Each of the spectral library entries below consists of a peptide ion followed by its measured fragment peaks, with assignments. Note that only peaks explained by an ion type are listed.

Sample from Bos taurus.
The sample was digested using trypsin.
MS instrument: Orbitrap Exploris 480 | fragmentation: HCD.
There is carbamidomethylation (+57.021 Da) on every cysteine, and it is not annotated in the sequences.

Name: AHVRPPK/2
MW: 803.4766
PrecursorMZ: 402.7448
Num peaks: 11
110.07 100 H immonium
112.09 19 R-NH3 immonium
129.10 94 y1-H2O
130.09 37 y1-NH3
147.11 40 y1
181.11 24 a2
209.10 54 b2
341.22 15 y3
367.23 53 y6++
497.32 22 y4
596.39 75 y5
P(correct): 0.99